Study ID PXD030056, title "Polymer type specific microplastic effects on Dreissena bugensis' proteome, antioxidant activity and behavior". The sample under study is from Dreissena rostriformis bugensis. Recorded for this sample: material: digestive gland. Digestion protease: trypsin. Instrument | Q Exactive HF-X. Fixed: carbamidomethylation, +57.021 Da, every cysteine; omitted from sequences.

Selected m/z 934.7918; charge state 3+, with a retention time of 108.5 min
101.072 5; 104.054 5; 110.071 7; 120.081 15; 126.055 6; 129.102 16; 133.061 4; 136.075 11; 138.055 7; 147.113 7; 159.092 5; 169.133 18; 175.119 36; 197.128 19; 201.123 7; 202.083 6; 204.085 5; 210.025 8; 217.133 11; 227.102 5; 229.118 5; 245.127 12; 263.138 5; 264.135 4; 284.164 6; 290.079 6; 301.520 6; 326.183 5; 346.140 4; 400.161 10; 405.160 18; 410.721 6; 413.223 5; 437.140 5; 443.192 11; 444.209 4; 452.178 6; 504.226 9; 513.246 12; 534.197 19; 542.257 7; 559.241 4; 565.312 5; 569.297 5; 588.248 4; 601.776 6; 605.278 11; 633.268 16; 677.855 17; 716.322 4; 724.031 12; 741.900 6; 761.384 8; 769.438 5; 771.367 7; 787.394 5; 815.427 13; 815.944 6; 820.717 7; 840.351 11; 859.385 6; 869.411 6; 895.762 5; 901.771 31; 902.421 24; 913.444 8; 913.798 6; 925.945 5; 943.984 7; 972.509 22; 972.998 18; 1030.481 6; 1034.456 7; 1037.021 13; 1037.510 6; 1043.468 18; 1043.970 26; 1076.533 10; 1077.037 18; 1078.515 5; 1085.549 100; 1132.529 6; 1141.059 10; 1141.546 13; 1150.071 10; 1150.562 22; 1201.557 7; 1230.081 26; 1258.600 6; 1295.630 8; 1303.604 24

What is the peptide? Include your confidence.
VPFCEPEGGAEFKPENLGEVLRGDR
How sure: confident

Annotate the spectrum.
120.08 = imm. F | 169.13 = a2 | 175.12 = y1 | 197.13 = b2 | 201.12 = internal EV-CO | 217.13 = internal PF-CO | 227.10 = internal EP | 229.12 = internal EV | 245.13 = internal PF | 290.08 = internal CE | 326.18 = b3-H2O | 405.16 = internal PFC | 504.23 = b4 | 534.20 = internal PFCE | 605.28 = a5 | 633.27 = b5 | 677.86 = y12++ | 716.32 = b13-NH3++ | 741.90 = y13++ | 815.43 = y14++ | 869.41 = y23+++ | 943.98 = y17++ | 972.51 = y18++ | 1037.02 = y19++ | 1076.53 = y20-H2O++ | 1077.04 = y20-NH3++ | 1085.55 = y20++ | 1141.06 = y21-H2O++ | 1141.55 = b21-H2O++ | 1150.07 = y21++ | 1150.56 = b21++ | 1230.08 = y22++ | 1303.60 = y23++